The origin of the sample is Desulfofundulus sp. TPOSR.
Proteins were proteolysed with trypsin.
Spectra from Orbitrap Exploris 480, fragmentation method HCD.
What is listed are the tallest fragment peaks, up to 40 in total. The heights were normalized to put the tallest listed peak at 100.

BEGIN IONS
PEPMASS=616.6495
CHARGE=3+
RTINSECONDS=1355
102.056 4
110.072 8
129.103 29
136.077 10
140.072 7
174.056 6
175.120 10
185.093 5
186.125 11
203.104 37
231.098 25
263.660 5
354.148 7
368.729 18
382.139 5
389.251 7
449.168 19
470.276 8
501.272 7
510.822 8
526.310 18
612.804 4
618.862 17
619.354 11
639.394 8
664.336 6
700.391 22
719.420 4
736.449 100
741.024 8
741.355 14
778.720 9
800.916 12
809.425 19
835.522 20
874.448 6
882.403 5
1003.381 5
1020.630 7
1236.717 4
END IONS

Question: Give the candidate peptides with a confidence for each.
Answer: TEW[+31.9898]YSEGKVPLHTLR
Confidence in the match: good
Competing matches: none

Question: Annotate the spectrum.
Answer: 102.056 -> immonium E; 110.072 -> immonium H; 136.077 -> immonium Y; 175.120 -> y1; 186.125 -> y3-H2O++; 203.104 -> a2; 231.098 -> b2; 263.660 -> y4++; 354.148 -> internal W[+31.9898]Y-CO; 368.729 -> y6++; 382.139 -> internal W[+31.9898]Y; 389.251 -> y3; 449.168 -> b3; 510.822 -> y9++; 526.310 -> y4; 618.862 -> y11++; 639.394 -> y5; 700.391 -> y12++; 719.420 -> y6-NH3; 736.449 -> y6; 800.916 -> y13-NH3++; 809.425 -> y13++; 835.522 -> y7; 1020.630 -> y9; 1236.717 -> y11

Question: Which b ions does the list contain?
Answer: b2 and b3.

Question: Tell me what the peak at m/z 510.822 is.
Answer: The signal at m/z 510.822 is annotated y9++: the last 9 residues (GKVPLHTLR), charge 2+.

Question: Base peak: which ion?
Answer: The annotation at m/z 736.449 is y6, which stands for the last 6 residues (PLHTLR), charge 1+.

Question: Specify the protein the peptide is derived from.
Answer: Small ribosomal subunit protein uS3 (rpsC, A0A6N7ILR6, Desulfofundulus thermobenzoicus), residues 165 to 179; number of other genes with the same peptide: 1.